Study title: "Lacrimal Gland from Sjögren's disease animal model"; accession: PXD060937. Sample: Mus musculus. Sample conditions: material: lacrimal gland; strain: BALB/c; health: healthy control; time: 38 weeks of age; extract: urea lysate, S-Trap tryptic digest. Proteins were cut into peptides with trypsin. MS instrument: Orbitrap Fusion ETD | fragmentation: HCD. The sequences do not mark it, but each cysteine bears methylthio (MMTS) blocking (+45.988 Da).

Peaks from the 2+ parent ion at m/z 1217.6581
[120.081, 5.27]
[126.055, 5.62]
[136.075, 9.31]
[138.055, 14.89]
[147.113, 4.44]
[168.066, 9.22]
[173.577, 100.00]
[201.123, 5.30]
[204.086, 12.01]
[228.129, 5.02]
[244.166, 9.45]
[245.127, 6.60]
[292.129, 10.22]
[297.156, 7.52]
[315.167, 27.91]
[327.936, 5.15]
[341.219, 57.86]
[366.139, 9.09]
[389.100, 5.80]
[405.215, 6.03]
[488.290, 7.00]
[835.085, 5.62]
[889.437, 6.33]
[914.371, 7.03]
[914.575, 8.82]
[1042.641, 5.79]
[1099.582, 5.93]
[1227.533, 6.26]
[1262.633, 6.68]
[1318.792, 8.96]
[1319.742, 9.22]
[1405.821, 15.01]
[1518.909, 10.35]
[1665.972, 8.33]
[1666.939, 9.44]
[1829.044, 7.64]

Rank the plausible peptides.
NSLYQYFLSYLQSLLLFPPK (99%)

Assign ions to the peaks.
imm. F	120.081
imm. Y	136.075
y1	147.113
internal SL	201.123
y2	244.166
internal YQ	292.129
b3-H2O	297.156
b3	315.167
y3	341.219
internal LYQ	405.215
y4	488.290
y8	914.575
y9	1042.641
y11	1318.792
y12	1405.821
y13	1518.909
y14	1665.972
y15	1829.044

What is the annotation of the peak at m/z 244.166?
The ion at m/z 244.166 is y2, corresponding to the last 2 residues (PK), charge 1+.